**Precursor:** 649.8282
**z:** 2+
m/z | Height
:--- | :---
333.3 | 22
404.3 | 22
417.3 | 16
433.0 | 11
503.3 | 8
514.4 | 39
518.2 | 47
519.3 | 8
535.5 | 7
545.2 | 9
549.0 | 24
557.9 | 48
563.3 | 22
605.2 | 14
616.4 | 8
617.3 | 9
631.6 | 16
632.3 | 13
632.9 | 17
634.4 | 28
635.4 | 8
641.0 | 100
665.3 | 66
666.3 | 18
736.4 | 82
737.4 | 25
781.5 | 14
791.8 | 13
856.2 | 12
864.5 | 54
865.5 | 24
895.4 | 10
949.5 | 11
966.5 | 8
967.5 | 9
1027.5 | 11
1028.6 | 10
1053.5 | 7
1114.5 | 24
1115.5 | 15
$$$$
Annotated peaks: 333.3 is y(3) +SAR, 404.3 is y(4) +A, 518.2 is y(5) +N, 665.3 is y(6) +F, 736.4 is y(7) +A, 864.5 is y(8) +Q, 433.0 is y(8)²⁺, 1027.5 is y(9) +Y, 514.4 is y(9)²⁺, 1114.5 is y(10) +S, 557.9 is y(10)²⁺, 563.3 is b(5), 634.4 is b(6) +A, 781.5 is b(7) +F, 895.4 is b(8) +N, 966.5 is b(9) +A, 1053.5 is b(10) +S, 549.0 is y(10)-H2O²⁺, 417.3 is b(4)-H2O, 616.4 is b(6)-H2O, 617.3 is b(6)-NH3, 949.5 is b(9)-NH3, 535.5 is a(5), 641.0 is precursor-H2O²⁺, 519.3 is y(5) isotope, 635.4 is b(6) isotope, 666.3 is y(6) isotope, 737.4 is y(7) isotope, 865.5 is y(8) isotope, 1115.5 is y(10) isotope
Possible peptides:
* ALSYQAFNASAR, probability 99%
PTMs: none | Calculated mass: 1297.6415 Da | Mass error: +0.3 ppm | Intensity explained: 87% | Measured neutral mass: 1297.642 Da

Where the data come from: Species in the dataset: Bathymodiolus thermophilus and Bathymodiolus azoricus. Recorded for this sample: material: gill tissue. Proteins were proteolysed with trypsin. MS2 resolution: low (0.5 m/z tolerance).